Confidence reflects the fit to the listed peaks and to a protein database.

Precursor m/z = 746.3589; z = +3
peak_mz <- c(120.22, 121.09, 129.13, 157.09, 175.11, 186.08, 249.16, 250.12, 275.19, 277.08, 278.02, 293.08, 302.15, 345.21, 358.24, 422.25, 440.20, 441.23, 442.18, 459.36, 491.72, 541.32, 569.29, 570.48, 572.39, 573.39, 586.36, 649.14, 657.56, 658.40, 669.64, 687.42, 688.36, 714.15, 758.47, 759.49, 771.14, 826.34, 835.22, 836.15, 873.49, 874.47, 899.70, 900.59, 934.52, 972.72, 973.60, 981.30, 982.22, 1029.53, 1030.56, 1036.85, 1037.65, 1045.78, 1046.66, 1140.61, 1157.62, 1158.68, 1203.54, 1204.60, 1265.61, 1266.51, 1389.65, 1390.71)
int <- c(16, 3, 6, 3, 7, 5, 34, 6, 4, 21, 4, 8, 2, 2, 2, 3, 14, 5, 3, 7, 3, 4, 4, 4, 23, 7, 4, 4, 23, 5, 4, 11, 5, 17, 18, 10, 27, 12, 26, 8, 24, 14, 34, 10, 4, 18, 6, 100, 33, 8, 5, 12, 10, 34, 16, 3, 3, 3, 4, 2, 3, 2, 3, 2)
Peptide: FEM[Dioxidation]EQNLRQGVDADINGLR
ID confidence: good, 90%
Modified residues: dioxidation on M3 | Chemical formula: C92H149N29O34S | Mass error: +0.3 ppm | Matched intensity: 74% | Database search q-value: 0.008 | Protein match: Keratin, type I cytoskeletal 9 (KRT9, P35527) | Residues: 243-261 | Protein's organism: Homo sapiens
Fragment ions:
120.22,imm. F
157.09,y_1-H2O
175.11,y_1
249.16,a_2
277.08,b_2
345.21,y_3
422.25,b_3-H2O
440.20,b_3
441.23,b_3 13C
459.36,y_4
569.29,b_4
572.39,y_5
573.39,y_5 13C
657.56,y_12++
687.42,y_6
688.36,y_6 13C
714.15,y_13++
758.47,y_7
759.49,y_7 13C
771.14,y_14++
835.22,y_15++
873.49,y_8
874.47,y_8 13C
899.70,y_16++
972.72,y_17-NH3++ or y_9
981.30,y_17++
1029.53,y_10
1030.56,y_10 13C
1045.78,y_18++
1140.61,y_11-NH3
1157.62,y_11
1158.68,y_11 13C
1265.61,b_10
1266.51,b_10 13C

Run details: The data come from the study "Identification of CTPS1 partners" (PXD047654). organism=Homo sapiens. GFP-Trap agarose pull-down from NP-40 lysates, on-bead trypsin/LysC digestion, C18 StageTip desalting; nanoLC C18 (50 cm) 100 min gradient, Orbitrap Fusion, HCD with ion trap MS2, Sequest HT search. The sample: strain: HEK293T; material: cells; extract: GFP-Trap immunoprecipitate, on-bead tryptic digest. For digestion, trypsin was used. These are HCD spectra acquired on Orbitrap Fusion. Low-resolution MS/MS; allow 0.5 m/z on fragment masses.